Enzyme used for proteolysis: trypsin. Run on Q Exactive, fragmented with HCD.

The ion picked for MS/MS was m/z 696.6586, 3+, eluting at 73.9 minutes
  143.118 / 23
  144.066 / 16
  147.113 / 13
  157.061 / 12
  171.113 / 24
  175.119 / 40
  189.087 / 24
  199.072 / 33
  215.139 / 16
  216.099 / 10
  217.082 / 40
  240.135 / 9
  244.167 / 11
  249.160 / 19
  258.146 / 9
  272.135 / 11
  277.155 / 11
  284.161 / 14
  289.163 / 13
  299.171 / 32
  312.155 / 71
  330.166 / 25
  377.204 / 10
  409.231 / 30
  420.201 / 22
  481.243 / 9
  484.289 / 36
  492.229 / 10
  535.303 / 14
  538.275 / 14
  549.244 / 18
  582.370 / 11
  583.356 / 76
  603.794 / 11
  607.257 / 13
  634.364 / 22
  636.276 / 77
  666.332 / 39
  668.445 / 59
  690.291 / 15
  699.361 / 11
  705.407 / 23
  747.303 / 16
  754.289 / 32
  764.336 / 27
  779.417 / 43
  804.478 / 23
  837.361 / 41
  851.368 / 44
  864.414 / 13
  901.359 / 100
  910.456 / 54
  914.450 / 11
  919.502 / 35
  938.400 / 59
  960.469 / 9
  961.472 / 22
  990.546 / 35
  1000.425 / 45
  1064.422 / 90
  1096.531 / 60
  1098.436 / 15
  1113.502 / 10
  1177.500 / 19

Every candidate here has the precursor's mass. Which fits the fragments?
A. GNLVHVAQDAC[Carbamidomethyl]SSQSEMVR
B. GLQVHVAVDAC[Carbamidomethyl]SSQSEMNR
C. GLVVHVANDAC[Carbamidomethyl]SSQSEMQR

Answer: B
b and y ions with a match: 1 for A, 17 for B and 2 for C.

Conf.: high
Ion assignments:
y5	636.276
y8	938.400
y7	851.368
y15-17^2	837.361
y1	175.119
b10	990.546
b9	919.502
b3	299.171
y6	764.336
b2	171.113
b7	705.407
b8	804.478
a2	143.118
b6	634.364
y3	420.201
y4	549.244
y6-17	747.303
y9	1098.436
b5	535.303
y2	289.163
y2-17	272.135
Another precursor seems to contribute: DTLYFM[Oxidation]DDTEK (2+, m/z 697.30): y1 147.113, b2 217.082, b3 330.166, y3 377.204, y4 492.229, y5 607.257, y6 754.289, y7 901.359, y8 1064.422